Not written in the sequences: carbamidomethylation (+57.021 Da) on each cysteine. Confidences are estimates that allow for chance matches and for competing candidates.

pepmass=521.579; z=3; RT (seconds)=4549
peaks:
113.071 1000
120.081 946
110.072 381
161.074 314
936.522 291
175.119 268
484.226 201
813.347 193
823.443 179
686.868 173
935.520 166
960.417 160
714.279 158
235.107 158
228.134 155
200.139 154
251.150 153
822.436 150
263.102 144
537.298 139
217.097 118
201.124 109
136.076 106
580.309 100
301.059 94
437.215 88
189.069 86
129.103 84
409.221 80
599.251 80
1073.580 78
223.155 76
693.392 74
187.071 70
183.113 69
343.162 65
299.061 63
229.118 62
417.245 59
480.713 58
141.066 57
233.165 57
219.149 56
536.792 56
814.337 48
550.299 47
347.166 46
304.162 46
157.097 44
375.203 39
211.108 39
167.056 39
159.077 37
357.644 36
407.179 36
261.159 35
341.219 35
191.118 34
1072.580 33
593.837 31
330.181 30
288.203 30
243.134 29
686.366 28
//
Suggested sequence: FDLNLFVDDHGDR (firm, 99%)
Modifications: none
Molecular formula: C69H99N19O23
Explained intensity: 37%
Bonds covered: 8 of 12
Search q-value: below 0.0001
Protein's organism: Myxococcus xanthus
Marked peaks: 110.072 [imm. H]; 120.081 [imm. F]; 175.119 [y1]; 235.107 [a2]; 263.102 [b2]; 341.219 [LNL internal]; 343.162 [DLN internal]; 347.166 [y3]; 357.644 [y6²⁺]; 375.203 [NLF internal]; 407.179 [y7²⁺]; 480.713 [y8²⁺]; 484.226 [y4]; 599.251 [y5]; 714.279 [y6]; 813.347 [y7]; 960.417 [y8]
Further peaks fit a co-eluting peptide: GMGELHLEIYIER, 3+, precursor 520.60. Ions: 189.069 [b2]; 304.162 [y2]; 417.245 [y3]; 580.309 [y4]; 693.392 [y5]; 822.436 [y6]; 935.520 [y7]; 1072.580 [y8]

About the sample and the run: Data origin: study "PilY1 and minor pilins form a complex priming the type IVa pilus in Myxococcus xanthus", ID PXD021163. Sample organism: Myxococcus xanthus DK 1622. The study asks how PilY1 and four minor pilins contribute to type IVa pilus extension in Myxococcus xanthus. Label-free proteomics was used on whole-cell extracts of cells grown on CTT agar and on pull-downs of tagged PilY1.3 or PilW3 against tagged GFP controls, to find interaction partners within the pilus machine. Conditions of this sample: strain: DK1622 derivative. Peptides were generated by digestion with trypsin. Acquisition instrument: Q Exactive.